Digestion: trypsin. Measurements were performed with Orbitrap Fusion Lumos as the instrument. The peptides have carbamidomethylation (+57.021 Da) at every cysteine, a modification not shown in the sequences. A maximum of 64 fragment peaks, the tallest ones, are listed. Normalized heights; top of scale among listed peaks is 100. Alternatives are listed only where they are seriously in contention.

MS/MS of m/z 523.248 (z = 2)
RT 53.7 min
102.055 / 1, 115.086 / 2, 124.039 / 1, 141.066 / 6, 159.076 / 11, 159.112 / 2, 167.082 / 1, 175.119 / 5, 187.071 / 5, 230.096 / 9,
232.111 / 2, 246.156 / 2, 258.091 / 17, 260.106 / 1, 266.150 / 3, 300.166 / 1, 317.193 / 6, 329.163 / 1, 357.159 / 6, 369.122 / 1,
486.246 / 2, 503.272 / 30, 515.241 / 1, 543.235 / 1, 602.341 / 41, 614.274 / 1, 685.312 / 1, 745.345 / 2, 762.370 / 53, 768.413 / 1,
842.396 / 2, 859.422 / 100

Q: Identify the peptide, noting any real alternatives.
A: GEPCVWAAR (high, 99%)

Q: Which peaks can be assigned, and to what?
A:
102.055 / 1 [imm(E)], 115.086 / 2 [?], 124.039 / 1 [?], 141.066 / 6 [?], 159.076 / 11 [a2], 159.112 / 2 [?], 167.082 / 1 [?], 175.119 / 5 [y1], 187.071 / 5 [b2], 230.096 / 9 [int. PC-CO],
232.111 / 2 [int. CV-CO], 246.156 / 2 [y2], 258.091 / 17 [int. PC], 260.106 / 1 [int. CV], 266.150 / 3 [?], 300.166 / 1 [y3-NH3], 317.193 / 6 [y3], 329.163 / 1 [int. WAA], 357.159 / 6 [int. PCV], 369.122 / 1 [?],
486.246 / 2 [y4-NH3], 503.272 / 30 [y4], 515.241 / 1 [?], 543.235 / 1 [int. PCVW], 602.341 / 41 [y5], 614.274 / 1 [int. PCVWA], 685.312 / 1 [int. PCVWAA], 745.345 / 2 [y6-NH3], 762.370 / 53 [y6], 768.413 / 1 [?],
842.396 / 2 [y7-NH3], 859.422 / 100 [y7]

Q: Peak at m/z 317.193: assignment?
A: m/z 317.193 is assigned as y3, that is, the last 3 residues (AAR), charge 1+.

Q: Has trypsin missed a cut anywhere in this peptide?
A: Zero.

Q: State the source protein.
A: Transferrin-like domain-containing protein (g.39930, A0A1B6GMU1, Cuerna arida), residues 100 to 108 (other genes whose proteins hold it: 1).

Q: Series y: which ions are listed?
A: y1, y2, y3, y4, y5, y6 and y7.